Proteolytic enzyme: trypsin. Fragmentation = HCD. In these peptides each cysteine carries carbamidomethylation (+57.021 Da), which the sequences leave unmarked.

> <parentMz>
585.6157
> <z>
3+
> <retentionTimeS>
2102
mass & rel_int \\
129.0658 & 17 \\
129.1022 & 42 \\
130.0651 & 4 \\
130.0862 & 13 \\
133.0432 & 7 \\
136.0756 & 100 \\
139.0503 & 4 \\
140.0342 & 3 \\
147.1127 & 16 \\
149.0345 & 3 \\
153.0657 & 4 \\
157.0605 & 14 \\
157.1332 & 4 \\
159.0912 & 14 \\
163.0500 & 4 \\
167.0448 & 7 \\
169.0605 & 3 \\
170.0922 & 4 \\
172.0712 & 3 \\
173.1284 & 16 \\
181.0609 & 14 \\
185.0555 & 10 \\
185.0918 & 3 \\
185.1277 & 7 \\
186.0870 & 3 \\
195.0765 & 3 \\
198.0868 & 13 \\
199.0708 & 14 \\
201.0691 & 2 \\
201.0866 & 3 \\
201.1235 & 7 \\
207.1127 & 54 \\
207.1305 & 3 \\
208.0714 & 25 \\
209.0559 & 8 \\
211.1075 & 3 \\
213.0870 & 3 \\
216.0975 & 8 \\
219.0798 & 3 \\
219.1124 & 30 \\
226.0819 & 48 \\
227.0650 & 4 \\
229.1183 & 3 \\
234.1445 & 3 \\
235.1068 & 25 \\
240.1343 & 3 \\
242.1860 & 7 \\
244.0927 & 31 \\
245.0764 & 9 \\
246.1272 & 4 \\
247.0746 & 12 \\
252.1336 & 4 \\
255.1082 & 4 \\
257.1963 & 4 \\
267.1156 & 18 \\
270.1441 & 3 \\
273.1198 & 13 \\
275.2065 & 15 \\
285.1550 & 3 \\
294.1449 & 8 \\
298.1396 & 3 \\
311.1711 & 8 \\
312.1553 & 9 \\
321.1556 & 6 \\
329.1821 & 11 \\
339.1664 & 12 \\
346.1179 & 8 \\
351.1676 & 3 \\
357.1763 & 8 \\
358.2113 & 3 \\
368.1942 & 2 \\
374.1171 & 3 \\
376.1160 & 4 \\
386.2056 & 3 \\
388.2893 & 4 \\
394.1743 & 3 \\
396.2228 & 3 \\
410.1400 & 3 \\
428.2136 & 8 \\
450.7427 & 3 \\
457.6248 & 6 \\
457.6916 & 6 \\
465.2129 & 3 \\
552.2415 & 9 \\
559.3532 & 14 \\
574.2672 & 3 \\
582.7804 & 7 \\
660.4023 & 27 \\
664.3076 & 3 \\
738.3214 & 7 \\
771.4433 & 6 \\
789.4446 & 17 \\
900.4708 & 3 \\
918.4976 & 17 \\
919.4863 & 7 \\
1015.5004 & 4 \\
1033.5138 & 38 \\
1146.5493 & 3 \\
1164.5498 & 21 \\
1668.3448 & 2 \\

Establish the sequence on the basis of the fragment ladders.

With m/z 585.6157 and charge 3+, the precursor has a neutral mass of 1753.825 Da.

Start at 19.018 (water plus a proton) and follow the y series from the C-terminus:
y1 147.1127: +128.0949 = K
y2 275.2065: +128.0938 = K
y3 388.2893: +113.0828 = L/I
y5 559.3532: +171.0639 = a gap (could be G + N, in either order)
y6 660.4023: +101.0491 = T
y7 789.4446: +129.0423 = E
y9 1033.5138: +244.0692 = a gap (could be D + E, or M(+15.99) + P, in either order)
y10 1164.5498: +131.0360 = M
Gap between the last y ion and the whole peptide (MH+): 590.28 = a gap that this step does not resolve

b ladder from the N-terminus, baseline proton = 1.007:
b1 157.0605: +156.0532 = N with the terminal +42.01
b2 244.0927: +87.0322 = S
b3 357.1763: +113.0836 = L/I
b4 428.2136: +71.0373 = A

From b 428.2136, y 1164.5498 and the neutral mass: 163.08 = Y

Reading, N- to C-terminus: (ac)-NSLAYM{244.0692}ET{171.0639}LKK (unresolved stretches are given as masses). L stands for leucine or isoleucine, which have the same mass.

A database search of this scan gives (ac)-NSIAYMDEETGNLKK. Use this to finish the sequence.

244.0692 Da is DE, whose residues add up to 244.070.
171.0639 Da is GN, whose residues add up to 171.064.
Calculated mass 1753.819 Da; observed 1753.825 Da.

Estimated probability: 99%
Annotated peaks: 147.1127 y1 | 275.2065 y2 | 388.2893 y3 | 559.3532 y5 | 660.4023 y6 | 789.4446 y7 | 1033.5138 y9 | 1164.5498 y10 | 582.7804 y10 2+ | 664.3076 y11 2+ | 157.0605 b1 | 244.0927 b2 | 357.1763 b3 | 428.2136 b4 | 129.1022 y1-H2O | 130.0862 y1-NH3 | 257.1963 y2-H2O | 900.4708 y8-H2O | 450.7427 y8-H2O 2+ | 1015.5004 y9-H2O | 1146.5493 y10-H2O | 574.2672 y10-NH3 2+ | 226.0819 b2-H2O | 227.0650 b2-NH3 | 339.1664 b3-H2O | 129.0658 a1 | 216.0975 a2 | 329.1821 a3 | 157.1332 int. IA-CO | 172.0712 int. GN | 173.1284 int. SI-CO | 185.1277 int. IA | 201.1235 int. SI | 207.1127 int. AY-CO | 219.0798 int. MD-CO | 235.1068 int. AY | 242.1860 int. LK | 245.0764 int. DE | 247.0746 int. MD | 255.1082 int. TGN-H2O | 273.1198 int. TGN | 285.1550 int. GNL | 374.1171 int. DEE | 376.1160 int. MDE | 386.2056 int. TGNL | 410.1400 int. YMD | 136.0756 imm(Y)
Looks chimeric with: ANCLVQTTEWSACSK, charge 3, m/z 585.60; its peaks: 186.0870 b2 | 234.1445 y2 | 346.1179 b3 | 394.1743 y3 | 465.2129 y4 | 552.2415 y5 | 738.3214 y6